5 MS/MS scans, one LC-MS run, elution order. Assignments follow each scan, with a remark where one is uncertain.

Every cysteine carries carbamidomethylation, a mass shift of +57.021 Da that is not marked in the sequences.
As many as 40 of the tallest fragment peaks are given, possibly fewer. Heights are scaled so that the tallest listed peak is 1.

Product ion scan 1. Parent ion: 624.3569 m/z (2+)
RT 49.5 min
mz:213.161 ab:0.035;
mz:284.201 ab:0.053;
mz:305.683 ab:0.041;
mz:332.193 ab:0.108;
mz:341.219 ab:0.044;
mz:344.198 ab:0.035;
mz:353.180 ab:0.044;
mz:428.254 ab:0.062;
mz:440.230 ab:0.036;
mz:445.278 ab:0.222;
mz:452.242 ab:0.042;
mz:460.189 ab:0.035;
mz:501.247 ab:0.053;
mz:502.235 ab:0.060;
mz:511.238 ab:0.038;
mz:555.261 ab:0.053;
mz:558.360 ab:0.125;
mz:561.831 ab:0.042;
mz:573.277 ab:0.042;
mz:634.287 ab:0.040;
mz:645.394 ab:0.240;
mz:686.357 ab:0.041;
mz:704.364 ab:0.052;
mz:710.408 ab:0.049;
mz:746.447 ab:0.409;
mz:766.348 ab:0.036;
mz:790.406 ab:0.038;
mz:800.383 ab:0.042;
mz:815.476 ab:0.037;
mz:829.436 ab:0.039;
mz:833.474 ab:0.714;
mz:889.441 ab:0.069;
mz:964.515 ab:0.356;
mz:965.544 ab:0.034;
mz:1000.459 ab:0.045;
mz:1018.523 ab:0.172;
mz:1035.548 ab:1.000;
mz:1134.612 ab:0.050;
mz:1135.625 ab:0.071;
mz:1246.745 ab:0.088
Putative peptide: IVAMSTSILNAK [99%]
Mods: none | Precursor mass error: +3.0 ppm | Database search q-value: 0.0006
Ions assigned: 213.161 = b2; 284.201 = b3; 332.193 = y3; 341.219 = internal ILN; 428.254 = y4-NH3; 445.278 = y4; 558.360 = y5; 645.394 = y6; 746.447 = y7; 815.476 = y8-H2O; 833.474 = y8; 964.515 = y9; 1018.523 = y10-NH3; 1035.548 = y10; 1134.612 = y11

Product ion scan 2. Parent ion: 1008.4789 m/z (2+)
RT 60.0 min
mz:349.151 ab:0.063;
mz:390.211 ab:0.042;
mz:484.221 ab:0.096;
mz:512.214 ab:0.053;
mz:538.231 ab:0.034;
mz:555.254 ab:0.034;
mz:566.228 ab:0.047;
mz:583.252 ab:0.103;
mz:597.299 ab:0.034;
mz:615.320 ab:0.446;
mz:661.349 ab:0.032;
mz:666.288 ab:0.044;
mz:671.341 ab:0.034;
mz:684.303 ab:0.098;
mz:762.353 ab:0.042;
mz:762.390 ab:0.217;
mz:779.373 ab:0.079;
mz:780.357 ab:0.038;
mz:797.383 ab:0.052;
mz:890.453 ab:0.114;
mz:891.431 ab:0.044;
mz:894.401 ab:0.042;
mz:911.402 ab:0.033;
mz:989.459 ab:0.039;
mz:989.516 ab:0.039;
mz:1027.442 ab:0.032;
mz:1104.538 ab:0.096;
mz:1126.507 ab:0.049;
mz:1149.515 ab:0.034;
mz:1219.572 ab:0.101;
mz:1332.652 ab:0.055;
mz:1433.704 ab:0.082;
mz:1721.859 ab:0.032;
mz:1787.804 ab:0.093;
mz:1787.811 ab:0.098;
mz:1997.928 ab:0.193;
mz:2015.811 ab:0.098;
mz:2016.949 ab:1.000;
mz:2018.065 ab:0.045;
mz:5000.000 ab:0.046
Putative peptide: YANYATIDDVQFPQGTGR [99%]
Mods: none | Precursor mass error: +2.4 ppm | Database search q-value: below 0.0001
Ions assigned: 349.151 = b3; 390.211 = y4; 484.221 = a4; 512.214 = b4; 555.254 = a5; 566.228 = b5-NH3; 583.252 = b5; 615.320 = y6; 666.288 = b6-H2O; 684.303 = b6; 762.390 = y7; 779.373 = b7-H2O; 780.357 = b7-NH3; 797.383 = b7; 890.453 = y8; 891.431 = y16^2; 894.401 = b8-H2O; 989.516 = y9; 1027.442 = b9; 1104.538 = y10; 1126.507 = b10; 1219.572 = y11; 1332.652 = y12; 1433.704 = y13

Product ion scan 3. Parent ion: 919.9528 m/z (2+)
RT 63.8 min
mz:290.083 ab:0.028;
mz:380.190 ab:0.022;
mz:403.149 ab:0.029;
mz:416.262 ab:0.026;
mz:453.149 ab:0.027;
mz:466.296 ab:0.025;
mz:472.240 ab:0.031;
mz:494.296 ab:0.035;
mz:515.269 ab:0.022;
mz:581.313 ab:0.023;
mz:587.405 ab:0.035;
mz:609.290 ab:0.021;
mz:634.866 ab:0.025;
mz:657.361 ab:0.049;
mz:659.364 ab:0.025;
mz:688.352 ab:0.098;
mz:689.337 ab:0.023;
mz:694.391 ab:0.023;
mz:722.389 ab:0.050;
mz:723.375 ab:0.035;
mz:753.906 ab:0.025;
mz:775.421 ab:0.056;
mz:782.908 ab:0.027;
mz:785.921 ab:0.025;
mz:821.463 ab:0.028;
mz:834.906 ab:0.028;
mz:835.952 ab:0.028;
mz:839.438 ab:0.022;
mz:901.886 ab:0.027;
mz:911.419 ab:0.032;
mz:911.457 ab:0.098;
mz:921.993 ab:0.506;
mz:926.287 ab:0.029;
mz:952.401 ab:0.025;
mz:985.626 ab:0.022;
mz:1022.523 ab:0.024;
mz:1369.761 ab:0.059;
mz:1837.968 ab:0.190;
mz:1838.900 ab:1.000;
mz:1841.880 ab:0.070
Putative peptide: CEYTEGDALDVLGLKR [60%]
Ions assigned: 290.083 = b2; 453.149 = b3; 775.421 = y14^2; 1838.900 = precursor

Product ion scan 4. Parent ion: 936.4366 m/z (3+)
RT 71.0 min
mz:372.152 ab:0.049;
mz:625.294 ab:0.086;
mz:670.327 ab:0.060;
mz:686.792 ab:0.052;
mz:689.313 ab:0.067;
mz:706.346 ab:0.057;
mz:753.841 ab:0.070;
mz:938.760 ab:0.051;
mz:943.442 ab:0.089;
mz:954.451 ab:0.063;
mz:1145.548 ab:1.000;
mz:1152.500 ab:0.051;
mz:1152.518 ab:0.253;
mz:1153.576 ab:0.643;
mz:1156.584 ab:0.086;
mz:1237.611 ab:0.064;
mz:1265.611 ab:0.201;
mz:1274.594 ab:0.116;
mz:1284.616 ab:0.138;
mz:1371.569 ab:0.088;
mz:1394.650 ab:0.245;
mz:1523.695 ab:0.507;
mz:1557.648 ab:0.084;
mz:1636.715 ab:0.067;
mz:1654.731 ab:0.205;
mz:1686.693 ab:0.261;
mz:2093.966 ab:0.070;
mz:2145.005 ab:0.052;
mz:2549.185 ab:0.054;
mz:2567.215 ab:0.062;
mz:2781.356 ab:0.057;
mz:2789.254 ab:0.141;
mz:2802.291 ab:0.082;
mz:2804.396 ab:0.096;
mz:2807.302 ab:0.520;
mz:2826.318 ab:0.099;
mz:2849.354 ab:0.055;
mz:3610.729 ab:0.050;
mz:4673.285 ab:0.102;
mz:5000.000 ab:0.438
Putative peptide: LQSCHLANNNIEEMPLCLCYLSK [90%]
Mods: only the fixed ones | Precursor mass error: -1.1 ppm | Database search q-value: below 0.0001
Ions assigned: 670.327 = y5; 689.313 = b12-NH3^2; 753.841 = b13-NH3^2; 943.442 = y7; 1152.518 = b10; 1153.576 = y9; 1237.611 = a11; 1265.611 = b11; 1284.616 = y10; 1394.650 = b12; 1523.695 = b13; 1636.715 = b14-H2O; 1654.731 = b14; 2807.302 = precursor

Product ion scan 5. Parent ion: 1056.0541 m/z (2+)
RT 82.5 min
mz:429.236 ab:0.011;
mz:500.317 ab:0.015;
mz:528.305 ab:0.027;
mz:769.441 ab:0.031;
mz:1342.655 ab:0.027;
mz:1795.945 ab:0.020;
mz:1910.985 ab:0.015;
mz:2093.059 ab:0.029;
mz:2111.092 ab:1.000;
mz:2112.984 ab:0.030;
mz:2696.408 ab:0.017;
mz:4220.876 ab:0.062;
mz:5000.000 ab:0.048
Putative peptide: SIDLVQLSTNAHNLIDMAR [90%]
Mods: none | Precursor mass error: +4.5 ppm | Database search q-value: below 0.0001
Ions assigned: 429.236 = b4; 528.305 = b5; 769.441 = b7; 1342.655 = y12; 1795.945 = y16; 1910.985 = y17; 2111.092 = precursor

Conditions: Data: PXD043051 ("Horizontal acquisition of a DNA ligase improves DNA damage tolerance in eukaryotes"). The biological source of the sample is Adineta vaga. Sample details: material: whole animal soluble protein extract. Digestion: trypsin. For these measurements the instrument was timsTOF Pro.